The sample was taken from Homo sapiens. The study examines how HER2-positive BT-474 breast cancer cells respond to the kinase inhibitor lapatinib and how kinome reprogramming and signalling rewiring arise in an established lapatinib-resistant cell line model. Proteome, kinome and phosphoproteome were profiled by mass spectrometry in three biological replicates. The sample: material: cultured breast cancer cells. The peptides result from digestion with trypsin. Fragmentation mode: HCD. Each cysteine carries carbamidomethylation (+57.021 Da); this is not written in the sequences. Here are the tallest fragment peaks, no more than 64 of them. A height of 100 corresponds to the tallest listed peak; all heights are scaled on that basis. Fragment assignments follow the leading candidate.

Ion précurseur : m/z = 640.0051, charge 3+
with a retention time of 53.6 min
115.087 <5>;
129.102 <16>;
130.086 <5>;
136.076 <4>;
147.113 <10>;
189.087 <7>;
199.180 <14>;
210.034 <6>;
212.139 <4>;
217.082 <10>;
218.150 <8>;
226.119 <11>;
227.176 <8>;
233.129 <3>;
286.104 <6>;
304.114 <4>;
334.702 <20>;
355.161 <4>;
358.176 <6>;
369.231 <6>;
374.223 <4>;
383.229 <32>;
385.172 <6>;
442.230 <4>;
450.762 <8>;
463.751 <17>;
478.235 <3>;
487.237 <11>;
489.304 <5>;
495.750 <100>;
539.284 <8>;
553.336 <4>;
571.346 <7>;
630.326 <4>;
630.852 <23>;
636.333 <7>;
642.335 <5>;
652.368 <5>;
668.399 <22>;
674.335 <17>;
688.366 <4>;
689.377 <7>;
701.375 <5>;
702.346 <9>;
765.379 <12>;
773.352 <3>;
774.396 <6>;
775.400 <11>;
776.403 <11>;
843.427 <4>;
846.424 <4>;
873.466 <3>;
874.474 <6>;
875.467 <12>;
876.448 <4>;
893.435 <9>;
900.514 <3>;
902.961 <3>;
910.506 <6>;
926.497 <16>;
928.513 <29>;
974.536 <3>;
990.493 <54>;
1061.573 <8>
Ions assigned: {"y1 +K": 147.113, "y2 +A": 218.150, "y5 +SAL": 489.304, "y6 +M(ox)": 636.333, "y7 +E": 765.379, "y8 +Q": 893.435, "y9 +P": 990.493, "y9++": 495.750, "y12++ +PPY": 674.335, "y15++ +KSE": 846.424, "y16++ +L": 902.961, "b2 +IL": 227.176, "b5 +KSE": 571.346, "b6 +P": 668.399, "b6++": 334.702, "b7++ +P": 383.229, "b8 +Y": 928.513, "y1-H2O": 129.102, "y1-NH3": 130.086, "y9-CH4SO": 926.497, "y9-CH4SO++": 463.751, "y9-NH3++": 487.237, "y12-CH4SO++": 642.335, "b5-H2O": 553.336, "b7-H2O++": 374.223, "b8-H2O": 910.506, "a2": 199.180, "a8": 900.514, "internal SE-CO": 189.087, "internal SE": 217.082, "internal PQ": 226.119, "internal PQE": 355.161, "internal PPY": 358.176, "internal KSEP": 442.230, "Imm-Y": 136.076}
Rank 1: ILKSEPPYPQEM(ox)SALAK, 0.99
Monoisotopic mass: 1916.9918 Da; Error: +0.9 ppm; Share of listed intensity explained: 73%; Bonds covered: 12 of 16; Source protein: Ribosomal protein S6 kinase alpha-5 (RPS6KA5, O75582); Protein positions: 271-287; Organism: Homo sapiens